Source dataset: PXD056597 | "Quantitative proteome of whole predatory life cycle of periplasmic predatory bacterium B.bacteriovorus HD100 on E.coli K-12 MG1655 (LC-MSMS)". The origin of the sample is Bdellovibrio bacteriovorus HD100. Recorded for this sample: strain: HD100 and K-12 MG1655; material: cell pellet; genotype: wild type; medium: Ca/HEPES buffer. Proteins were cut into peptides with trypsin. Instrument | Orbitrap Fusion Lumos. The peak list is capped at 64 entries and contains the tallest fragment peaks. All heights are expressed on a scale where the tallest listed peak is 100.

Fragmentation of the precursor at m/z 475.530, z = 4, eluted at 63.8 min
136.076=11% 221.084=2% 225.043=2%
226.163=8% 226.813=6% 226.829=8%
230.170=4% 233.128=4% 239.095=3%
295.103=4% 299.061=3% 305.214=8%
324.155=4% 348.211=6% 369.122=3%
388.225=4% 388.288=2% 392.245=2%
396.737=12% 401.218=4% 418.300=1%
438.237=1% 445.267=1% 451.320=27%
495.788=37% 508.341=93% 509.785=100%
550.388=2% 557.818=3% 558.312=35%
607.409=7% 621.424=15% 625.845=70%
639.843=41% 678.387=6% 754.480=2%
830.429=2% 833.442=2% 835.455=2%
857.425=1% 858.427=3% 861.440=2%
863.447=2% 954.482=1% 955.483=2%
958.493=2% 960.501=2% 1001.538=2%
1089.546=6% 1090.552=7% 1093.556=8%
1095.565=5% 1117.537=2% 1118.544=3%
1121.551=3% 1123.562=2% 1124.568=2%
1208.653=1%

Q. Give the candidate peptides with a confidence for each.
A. [TMTpro]-SFRPPEPYLGK[TMTpro]
Confidence: 0.99
Close rivals: none found

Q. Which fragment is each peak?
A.
immonium Y	136.076
y1(2+)	226.163
intact tag	305.214
internal-PPE	324.155
b3(2+)	348.211
b4-NH3(2+)	388.225
b1	392.245
b4(2+)	396.737
b5(2+)	445.267
y1	451.320
y2	508.341
b6(2+)	509.785
b7(2+)	558.312
y3	621.424
b8(2+)	639.843
b3-NH3	678.387
b6-NH3	1001.538

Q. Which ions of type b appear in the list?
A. b1, b3, b4, b5, b6, b7 and b8.